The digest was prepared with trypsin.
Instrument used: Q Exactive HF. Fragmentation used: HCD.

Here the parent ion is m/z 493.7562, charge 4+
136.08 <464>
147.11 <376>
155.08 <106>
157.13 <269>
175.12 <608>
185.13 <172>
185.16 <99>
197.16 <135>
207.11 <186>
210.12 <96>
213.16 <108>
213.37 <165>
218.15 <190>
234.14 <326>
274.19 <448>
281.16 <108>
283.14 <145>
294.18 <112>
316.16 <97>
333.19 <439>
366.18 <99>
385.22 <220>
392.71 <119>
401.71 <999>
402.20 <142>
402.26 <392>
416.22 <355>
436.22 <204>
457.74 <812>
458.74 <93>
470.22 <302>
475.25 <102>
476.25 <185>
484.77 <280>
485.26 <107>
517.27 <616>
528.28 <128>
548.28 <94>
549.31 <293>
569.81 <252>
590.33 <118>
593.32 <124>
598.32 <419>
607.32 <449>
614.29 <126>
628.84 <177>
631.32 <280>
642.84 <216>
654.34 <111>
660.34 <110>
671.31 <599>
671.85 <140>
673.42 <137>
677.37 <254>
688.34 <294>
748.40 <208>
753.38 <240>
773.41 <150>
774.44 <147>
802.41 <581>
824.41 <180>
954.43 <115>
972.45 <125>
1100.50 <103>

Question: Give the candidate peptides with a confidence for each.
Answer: KIGAGYIAHGSTGAGNDQVR - 99%

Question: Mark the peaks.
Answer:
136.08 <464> [immonium Y]
147.11 <376> [?]
155.08 <106> [?]
157.13 <269> [?]
175.12 <608> [y1]
185.13 <172> [?]
185.16 <99> [?]
197.16 <135> [?]
207.11 <186> [?]
210.12 <96> [?]
213.16 <108> [?]
213.37 <165> [?]
218.15 <190> [?]
234.14 <326> [?]
274.19 <448> [y2]
281.16 <108> [?]
283.14 <145> [?]
294.18 <112> [?]
316.16 <97> [y5^2]
333.19 <439> [?]
366.18 <99> [?]
385.22 <220> [y3-17]
392.71 <119> [?]
401.71 <999> [?]
402.20 <142> [?]
402.26 <392> [?]
416.22 <355> [?]
436.22 <204> [?]
457.74 <812> [?]
458.74 <93> [?]
470.22 <302> [?]
475.25 <102> [?]
476.25 <185> [?]
484.77 <280> [b10^2]
485.26 <107> [?]
517.27 <616> [y4]
528.28 <128> [b11^2]
548.28 <94> [?]
549.31 <293> [?]
569.81 <252> [b12-18^2]
590.33 <118> [b6]
593.32 <124> [?]
598.32 <419> [b13-18^2]
607.32 <449> [b13^2]
614.29 <126> [y5-17]
628.84 <177> [?]
631.32 <280> [y5]
642.84 <216> [b14^2]
654.34 <111> [?]
660.34 <110> [?]
671.31 <599> [y6-17]
671.85 <140> [?]
673.42 <137> [?]
677.37 <254> [?]
688.34 <294> [y6]
748.40 <208> [?]
753.38 <240> [?]
773.41 <150> [?]
774.44 <147> [b8]
802.41 <581> [?]
824.41 <180> [?]
954.43 <115> [?]
972.45 <125> [?]
1100.50 <103> [?]

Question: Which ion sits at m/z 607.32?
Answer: The signal at m/z 607.32 corresponds to b13^2, namely the first 13 residues (KIGAGYIAHGSTG), charge 2+.